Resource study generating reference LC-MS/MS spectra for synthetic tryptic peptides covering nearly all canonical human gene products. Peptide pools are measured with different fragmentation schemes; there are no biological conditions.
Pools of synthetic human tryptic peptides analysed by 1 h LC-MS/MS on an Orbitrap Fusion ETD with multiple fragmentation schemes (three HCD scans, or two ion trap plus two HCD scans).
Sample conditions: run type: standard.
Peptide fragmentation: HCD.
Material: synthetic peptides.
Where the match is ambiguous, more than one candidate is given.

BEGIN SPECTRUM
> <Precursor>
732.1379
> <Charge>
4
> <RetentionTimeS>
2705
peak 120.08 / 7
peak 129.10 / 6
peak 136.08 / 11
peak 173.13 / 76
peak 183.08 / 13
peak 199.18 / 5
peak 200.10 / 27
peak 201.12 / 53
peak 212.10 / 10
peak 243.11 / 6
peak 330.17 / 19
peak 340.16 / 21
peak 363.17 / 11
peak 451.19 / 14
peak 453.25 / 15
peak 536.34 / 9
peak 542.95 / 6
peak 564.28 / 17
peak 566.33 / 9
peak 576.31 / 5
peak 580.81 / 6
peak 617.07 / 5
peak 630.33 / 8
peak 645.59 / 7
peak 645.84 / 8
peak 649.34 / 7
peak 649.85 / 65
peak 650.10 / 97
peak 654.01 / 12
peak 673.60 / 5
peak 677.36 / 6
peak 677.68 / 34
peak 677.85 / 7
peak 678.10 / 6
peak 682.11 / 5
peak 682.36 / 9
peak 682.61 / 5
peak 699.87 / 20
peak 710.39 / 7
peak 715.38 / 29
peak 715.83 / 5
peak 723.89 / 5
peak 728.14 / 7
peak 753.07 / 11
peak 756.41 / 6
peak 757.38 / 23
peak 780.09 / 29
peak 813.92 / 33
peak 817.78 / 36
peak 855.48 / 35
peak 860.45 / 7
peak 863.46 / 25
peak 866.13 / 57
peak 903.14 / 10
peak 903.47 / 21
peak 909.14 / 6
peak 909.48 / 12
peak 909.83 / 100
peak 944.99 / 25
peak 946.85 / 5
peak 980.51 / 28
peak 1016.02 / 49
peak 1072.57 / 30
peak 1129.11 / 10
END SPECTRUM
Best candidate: TVEPNQLIAAYVIDTHVRTPGPAYSGR
Confidence: high
Mods: none; Calculated mass: 2924.5145 Da; Error: +2.7 ppm; Bond coverage: 13 of 26; Order not shown by the fragments: T1-V2, P4-Q6, V17-R27
Ions assigned:
- imm Y, 136.08
- a2, 173.13
- b2, 201.12
- PN internal, 212.10
- NQ internal, 243.11
- b3, 330.17
- PNQ internal, 340.16
- PNQL internal, 453.25
- y15+++, 542.95
- PNQLI internal, 566.33
- y11++, 580.81
- y17+++, 630.33
- y12++, 649.34
- y24++++, 649.85
- y24++++ 13C, 650.10
- y18+++, 654.01
- y19+++, 677.68
- y25++++, 682.11
- y25++++ 13C, 682.36
- y25++++ 13C2, 682.61
- y13++, 699.87
- y20+++, 715.38
- y21+++, 753.07
- y14++, 757.38
- y15++, 813.92
- y16++, 863.46
- y24+++, 866.13
- y25+++, 909.14
- y25+++ 13C, 909.48
- y17++, 944.99
- y18++, 980.51
- y19++, 1016.02
- y20++, 1072.57
- y21++, 1129.11